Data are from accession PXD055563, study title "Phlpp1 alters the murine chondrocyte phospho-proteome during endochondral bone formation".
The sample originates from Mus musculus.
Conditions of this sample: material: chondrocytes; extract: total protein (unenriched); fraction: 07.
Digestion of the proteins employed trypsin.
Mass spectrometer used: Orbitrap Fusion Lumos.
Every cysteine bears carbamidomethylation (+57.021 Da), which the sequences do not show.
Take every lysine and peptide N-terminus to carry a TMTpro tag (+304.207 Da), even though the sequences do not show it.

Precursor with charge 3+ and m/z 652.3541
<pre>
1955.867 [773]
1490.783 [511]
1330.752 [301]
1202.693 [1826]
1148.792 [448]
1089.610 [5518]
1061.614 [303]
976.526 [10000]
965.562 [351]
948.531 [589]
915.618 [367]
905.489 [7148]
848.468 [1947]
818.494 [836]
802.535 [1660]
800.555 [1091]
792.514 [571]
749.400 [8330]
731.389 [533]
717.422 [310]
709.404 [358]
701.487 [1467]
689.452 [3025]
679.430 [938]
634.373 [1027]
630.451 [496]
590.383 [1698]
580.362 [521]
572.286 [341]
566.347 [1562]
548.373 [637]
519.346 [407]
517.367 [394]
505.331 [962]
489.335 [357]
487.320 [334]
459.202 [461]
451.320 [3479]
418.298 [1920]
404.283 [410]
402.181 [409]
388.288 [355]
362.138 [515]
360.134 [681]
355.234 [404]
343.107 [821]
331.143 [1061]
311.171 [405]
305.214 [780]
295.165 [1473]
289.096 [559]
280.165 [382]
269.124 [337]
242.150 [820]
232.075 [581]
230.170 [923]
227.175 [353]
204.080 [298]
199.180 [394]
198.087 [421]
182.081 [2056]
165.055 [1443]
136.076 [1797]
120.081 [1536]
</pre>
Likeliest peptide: LSEDVGALIQCAVLY, very high
Formula: C81[13C]7H144N18[15N]2O27S; Calculated mass: 1954.0406 Da; Error: -0.1 ppm; Share of listed intensity explained: 64%; Backbone bonds with an ion: 13 of 14; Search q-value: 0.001; Source protein: SEC24 homolog D, COPII coat complex component (Sec24d, Q6NXL1); Position in protein: 737-751; Termini: one end was not made by the enzyme; Stretches of unproven order: A12-V13
Peak assignments: 976.53 [b_7]; 749.40 [b_4]; 905.49 [b_6]; 1089.61 [b_8]; 182.08 [y_1]; 848.47 [b_5]; 418.30 [b_1]; 1202.69 [b_9]; 136.08 [imm(Y)]; 295.17 [y_2]; 331.14 [int(CAV)]; 634.37 [b_3]; 505.33 [b_2]; 242.15 [int(IQ)]; 305.21 [tag ion]; 360.13 [int(QCA)]; 948.53 [a_7]; 232.08 [int(CA)]; 289.10 [int(QC)]; 731.39 [b_4-H2O]; 1490.78 [b_11]; 459.20 [int(QCAV)]; 402.18 [int(IQC)]; 355.23 [int(LIQ)]; 199.18 [int(LI-CO)]; 227.18 [int(LI)]; 487.32 [b_2-H2O]; 1061.61 [a_8]; 1330.75 [b_10]; 204.08 [int(CA-CO)]